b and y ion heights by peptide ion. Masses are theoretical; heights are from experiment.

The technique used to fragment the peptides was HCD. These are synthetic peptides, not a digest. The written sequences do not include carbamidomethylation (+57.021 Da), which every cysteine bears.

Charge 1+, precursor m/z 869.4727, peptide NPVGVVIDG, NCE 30
212.103 | 41 = b2
304.150 | 12 = y3
311.171 | 68 = b3
368.193 | 99 = b4
467.261 | 100 = b5
566.330 | 71 = b6
679.414 | 13 = b7
755.430 | 9 = y8

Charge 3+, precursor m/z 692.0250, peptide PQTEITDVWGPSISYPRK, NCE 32
147.113 | 17 = y1
226.119 | 32 = b2
327.166 | 12 = b3
400.267 | 23 = y3
456.209 | 20 = b4
474.269 | 55 = y8(2+)
502.780 | 37 = y9(2+)
563.330 | 15 = y4
569.293 | 23 = b5
595.819 | 13 = y10(2+)
650.362 | 70 = y5
670.341 | 6 = b6
763.446 | 28 = y6
785.368 | 52 = b7
850.478 | 27 = y7
884.436 | 24 = b8
947.531 | 80 = y8
1004.552 | 100 = y9
1127.537 | 5 = b10
1190.632 | 33 = y10

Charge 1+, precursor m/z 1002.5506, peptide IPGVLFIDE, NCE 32
211.144 | 7 = b2
263.087 | 7 = y2
268.166 | 17 = b3
367.234 | 100 = b4
376.171 | 7 = y3
480.318 | 26 = b5
523.240 | 4 = y4
627.386 | 50 = b6
636.324 | 5 = y5
740.471 | 11 = b7
855.497 | 9 = b8
889.467 | 27 = y8